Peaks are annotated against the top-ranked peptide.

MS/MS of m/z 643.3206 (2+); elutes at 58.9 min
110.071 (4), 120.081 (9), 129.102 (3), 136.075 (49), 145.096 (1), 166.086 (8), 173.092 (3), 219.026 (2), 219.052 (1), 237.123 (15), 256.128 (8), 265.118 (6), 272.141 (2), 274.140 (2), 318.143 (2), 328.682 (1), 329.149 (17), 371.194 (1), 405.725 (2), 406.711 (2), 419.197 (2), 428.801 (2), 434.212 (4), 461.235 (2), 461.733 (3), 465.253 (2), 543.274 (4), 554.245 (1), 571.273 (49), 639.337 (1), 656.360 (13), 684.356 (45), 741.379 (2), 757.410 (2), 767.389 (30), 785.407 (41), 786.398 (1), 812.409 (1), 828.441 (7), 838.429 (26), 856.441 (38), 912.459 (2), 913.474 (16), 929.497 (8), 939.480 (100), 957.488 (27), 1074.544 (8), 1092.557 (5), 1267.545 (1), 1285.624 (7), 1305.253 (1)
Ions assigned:
939.480: b8-H2O
136.075: Imm-Y
571.273: b4
684.356: b5
785.407: b6
856.441: b7
767.389: b6-H2O
957.488: b8
838.429: b7-H2O
329.149: y2
237.123: TY-CO internal
656.360: a5
120.081: Imm-F
166.086: y1
929.497: a8
256.128: TAT-H2O internal
1285.624: precursor
828.441: a7
265.118: TY internal
543.274: a4
434.212: b3
110.071: Imm-H
173.092: TA internal
274.140: TAT internal
757.410: a6
145.096: TA-CO internal
554.245: b4-NH3
Possible identities:
1) RYNHITATYF, 99%
Modifications: none
Monoisotopic mass: 1284.6251 Da
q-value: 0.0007
From protein: SNF-related serine/threonine-protein kinase (SNRK, Q9NRH2)
Residues whose order the peaks leave open: R1-N3

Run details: The sample is from Homo sapiens. Conditions of this sample: extract: MHC class I immunoprecipitated peptides. No digest: the peptides were measured without adding a protease. Instrument of acquisition: orbitrap.